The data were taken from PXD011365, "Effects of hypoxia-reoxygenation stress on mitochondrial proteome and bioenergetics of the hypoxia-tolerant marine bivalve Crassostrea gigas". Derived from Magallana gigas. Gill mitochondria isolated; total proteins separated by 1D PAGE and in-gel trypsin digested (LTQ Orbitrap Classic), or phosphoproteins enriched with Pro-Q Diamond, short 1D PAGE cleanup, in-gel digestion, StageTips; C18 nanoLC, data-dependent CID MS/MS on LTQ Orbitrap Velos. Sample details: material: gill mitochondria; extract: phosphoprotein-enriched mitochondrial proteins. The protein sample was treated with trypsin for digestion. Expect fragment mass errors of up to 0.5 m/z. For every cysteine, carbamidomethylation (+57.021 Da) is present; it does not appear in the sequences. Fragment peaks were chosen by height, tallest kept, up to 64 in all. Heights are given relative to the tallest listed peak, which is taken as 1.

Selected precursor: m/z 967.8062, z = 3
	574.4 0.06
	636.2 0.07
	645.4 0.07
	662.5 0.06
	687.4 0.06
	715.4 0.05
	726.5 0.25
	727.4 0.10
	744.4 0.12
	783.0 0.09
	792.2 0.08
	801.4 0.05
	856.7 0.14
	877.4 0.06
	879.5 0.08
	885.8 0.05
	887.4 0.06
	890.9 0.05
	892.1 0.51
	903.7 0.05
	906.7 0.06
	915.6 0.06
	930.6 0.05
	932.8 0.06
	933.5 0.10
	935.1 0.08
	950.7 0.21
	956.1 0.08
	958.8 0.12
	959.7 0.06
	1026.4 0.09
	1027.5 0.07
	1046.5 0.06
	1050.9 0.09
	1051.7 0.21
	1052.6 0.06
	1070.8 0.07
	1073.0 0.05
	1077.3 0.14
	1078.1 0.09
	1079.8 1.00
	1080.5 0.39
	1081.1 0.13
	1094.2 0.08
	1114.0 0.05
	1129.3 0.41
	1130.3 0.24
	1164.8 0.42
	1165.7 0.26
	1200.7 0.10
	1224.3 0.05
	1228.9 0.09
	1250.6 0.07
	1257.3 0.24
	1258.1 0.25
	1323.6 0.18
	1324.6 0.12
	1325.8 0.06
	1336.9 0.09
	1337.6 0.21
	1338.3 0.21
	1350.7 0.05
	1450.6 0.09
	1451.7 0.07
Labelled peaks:
- 1079.8: y20++
- 892.1: y26+++
- 1164.8: y22++
- 1129.3: y21++
- 1257.3: y25++
- 1337.6: b14
- 1323.6: y12
- 856.7: y15++
- 1324.6: y12 isotope
- 744.4: b8
- 958.8: y17++
- 1450.6: b15
- 1050.9: y19++
- 783.0: y14++
- 1228.9: y24++
- 1336.9: y26++
- 1026.4: y9
- 879.5: y8
- 792.2: y7
- 645.4: b7
- 1027.5: y9 isotope
- 636.2: y5
- 662.5: y12++
- 574.4: b6
- 801.4: b9
Sequence: VECGGAAVGGQGFFIKPTVFSGVTDNMR
Certainty: 0.99
Chemical formula: C127H197N35O39S2
Precursor mass error: +0.6 ppm
Bond coverage: 16 of 27
Measured neutral mass: 2900.397 Da